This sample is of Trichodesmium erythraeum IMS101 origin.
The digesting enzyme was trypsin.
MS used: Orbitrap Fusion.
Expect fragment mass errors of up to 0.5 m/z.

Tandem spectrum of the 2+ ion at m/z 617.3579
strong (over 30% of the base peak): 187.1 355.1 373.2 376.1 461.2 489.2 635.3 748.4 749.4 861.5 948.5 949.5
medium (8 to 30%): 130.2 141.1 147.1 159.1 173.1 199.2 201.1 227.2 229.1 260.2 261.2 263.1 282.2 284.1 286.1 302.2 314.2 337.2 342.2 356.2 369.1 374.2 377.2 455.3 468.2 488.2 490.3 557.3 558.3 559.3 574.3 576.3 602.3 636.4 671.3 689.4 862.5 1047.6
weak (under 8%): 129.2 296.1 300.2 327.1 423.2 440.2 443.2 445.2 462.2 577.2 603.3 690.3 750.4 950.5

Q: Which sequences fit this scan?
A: ADVSILFDLIK
P(correct): 99%
Other candidates: n/a

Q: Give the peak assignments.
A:
ion	m/z
y1-H2O	129.2
y1	147.1
a2	159.1
b2	187.1
y2	260.2
b3	286.1
b4-H2O	355.1
b4-H2O 13C	356.2
y3	373.2
y3 13C	374.2
b5-H2O	468.2
y4	488.2
y5	635.3
y5 13C	636.4
y6	748.4
y6 13C	749.4
y7	861.5
y7 13C	862.5
y8	948.5
y8 13C	949.5
y9	1047.6

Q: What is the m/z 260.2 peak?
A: The ion y2 gives the peak at m/z 260.2; it corresponds to the last 2 residues (IK), charge 1+.

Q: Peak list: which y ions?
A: y1, y2, y3, y4, y5, y6, y7, y8 and y9.